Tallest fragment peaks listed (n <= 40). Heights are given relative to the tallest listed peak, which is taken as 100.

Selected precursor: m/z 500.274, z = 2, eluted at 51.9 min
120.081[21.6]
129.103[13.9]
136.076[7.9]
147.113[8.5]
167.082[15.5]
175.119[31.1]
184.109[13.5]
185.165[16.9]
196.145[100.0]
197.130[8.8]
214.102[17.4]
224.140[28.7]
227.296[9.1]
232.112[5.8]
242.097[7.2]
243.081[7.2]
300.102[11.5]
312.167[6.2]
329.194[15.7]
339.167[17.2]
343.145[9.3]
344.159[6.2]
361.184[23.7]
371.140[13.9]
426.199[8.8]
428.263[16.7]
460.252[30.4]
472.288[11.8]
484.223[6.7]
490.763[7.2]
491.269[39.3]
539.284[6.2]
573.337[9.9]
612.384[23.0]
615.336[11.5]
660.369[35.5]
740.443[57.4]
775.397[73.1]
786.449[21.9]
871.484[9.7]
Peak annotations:
175.12	y1
329.19	y3
428.26	y4
612.38	y6
740.44	y8
871.48	y9
312.17	y3-NH3
242.10	b2-H2O
243.08	b2-NH3
300.10	b3-NH3
371.14	b4-NH3
484.22	b5-NH3
232.11	a2
491.27	prec-H2O++
Candidate: QMGALAVGPR
Confidence: very high
Matched intensity: 32%
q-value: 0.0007
Measured neutral mass: 998.533 Da

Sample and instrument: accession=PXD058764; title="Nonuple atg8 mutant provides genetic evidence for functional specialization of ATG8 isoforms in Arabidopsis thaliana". Source species: Arabidopsis thaliana. The enzyme used for digestion was trypsin. Spectra were recorded on Orbitrap Exploris 480 using HCD fragmentation.